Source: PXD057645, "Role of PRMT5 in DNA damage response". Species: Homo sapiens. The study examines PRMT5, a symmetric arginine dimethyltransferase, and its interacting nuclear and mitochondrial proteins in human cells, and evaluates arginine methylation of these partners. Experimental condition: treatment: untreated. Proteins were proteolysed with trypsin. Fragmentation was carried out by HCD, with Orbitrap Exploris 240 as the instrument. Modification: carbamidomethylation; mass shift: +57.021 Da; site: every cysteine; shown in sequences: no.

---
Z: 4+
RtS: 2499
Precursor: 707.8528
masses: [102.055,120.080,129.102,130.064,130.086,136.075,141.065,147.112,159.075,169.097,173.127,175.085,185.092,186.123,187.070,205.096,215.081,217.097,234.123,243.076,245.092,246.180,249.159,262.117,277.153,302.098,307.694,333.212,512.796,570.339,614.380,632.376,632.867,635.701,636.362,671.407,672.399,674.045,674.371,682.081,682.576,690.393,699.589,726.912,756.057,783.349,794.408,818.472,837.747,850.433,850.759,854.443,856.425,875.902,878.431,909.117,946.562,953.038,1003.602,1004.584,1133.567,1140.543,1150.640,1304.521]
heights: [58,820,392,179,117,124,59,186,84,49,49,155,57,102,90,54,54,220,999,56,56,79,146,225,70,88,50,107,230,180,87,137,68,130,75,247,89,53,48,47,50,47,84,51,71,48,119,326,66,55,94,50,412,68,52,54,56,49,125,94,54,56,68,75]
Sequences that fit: {"NFGEDMDDERLKDLFGKFGPALSVK": "near certain"}
Mods: none
Molecular formula: C126H194N32O40S
Calculated monoisotopic mass: 2827.3851 Da
Precursor mass error: -1.1 ppm
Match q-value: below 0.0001
Measured neutral mass: 2827.382 Da
Residues whose order the peaks leave open: N1-F2, G3-E4, M6-D7, E9-D13, P20-L22
Ions assigned: E immonium = 102.055; F immonium = 120.080; y1-H2O = 129.102; y1-NH3 = 130.086; y1 = 147.112; int GE-CO = 159.075; int PA = 169.097; int GK = 186.123; int GE = 187.070; int FG = 205.096; a2 = 234.123; b2-NH3 = 245.092; y2 = 246.180; b2 = 262.117; int GED = 302.098; y6 2+ = 307.694; y3 = 333.212; y6 = 614.380; y12 2+ = 632.376; y17 3+ = 635.701; y7 = 671.407; y18 3+ = 674.045; y20 3+ = 756.057; y21 3+ = 794.408; y8 = 818.472; y23 3+ = 856.425; y9 = 946.562; y17 2+ = 953.038; y10 = 1003.602; y11 = 1150.640; b11-H2O = 1304.521